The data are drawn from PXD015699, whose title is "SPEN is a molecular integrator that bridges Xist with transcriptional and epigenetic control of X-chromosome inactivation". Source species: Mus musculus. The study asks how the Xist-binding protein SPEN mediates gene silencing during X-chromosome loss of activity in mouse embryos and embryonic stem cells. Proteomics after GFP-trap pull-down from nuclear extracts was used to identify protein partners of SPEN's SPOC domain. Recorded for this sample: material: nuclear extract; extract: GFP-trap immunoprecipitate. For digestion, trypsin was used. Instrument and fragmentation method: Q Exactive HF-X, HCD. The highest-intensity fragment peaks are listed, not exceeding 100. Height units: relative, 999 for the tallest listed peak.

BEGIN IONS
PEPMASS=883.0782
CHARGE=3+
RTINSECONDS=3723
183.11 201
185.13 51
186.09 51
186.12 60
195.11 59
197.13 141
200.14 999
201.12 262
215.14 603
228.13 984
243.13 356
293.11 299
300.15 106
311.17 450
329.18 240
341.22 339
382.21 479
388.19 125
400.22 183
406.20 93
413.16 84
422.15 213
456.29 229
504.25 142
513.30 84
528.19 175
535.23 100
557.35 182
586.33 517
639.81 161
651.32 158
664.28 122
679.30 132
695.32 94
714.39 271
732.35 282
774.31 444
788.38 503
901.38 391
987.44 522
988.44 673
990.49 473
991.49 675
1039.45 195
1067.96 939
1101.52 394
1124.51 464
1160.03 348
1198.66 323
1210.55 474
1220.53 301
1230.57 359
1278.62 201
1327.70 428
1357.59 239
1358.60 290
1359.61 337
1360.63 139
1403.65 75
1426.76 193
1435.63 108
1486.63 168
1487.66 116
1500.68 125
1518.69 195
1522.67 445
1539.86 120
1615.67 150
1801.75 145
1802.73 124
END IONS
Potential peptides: {"NLTAIGYIWEEHTSEDHFQNSR": 0.99}
Molecular formula: C116H167N33O39 | Calculated monoisotopic mass: 2646.2099 Da | Precursor error: +1.1 ppm | Bond coverage: 13 of 21 | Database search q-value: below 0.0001 | Precursor neutral mass: 2646.213 Da | Order taken from the database: N1-L2, Y7-I8, T13-D16, Q19-R22
Matched peaks:
200.14 → a2
228.13 → b2
1067.96 → y17++
215.14 → internal-LT
788.38 → y6
382.21 → b4-H2O
1210.55 → y20++
1124.51 → y18++
311.17 → b3-H2O
901.38 → y14++
1160.03 → y19++
1359.61 → y11 2nd isotope
1220.53 → y10
1358.60 → y11 isotope
329.18 → b3
1357.59 → y11
1039.45 → y16++
400.22 → b4
1486.63 → y12
651.32 → y5
1615.67 → y13
1801.75 → y14
504.25 → y4
197.13 → internal-LT-H2O
679.30 → y11++
513.30 → b5
185.13 → internal-AI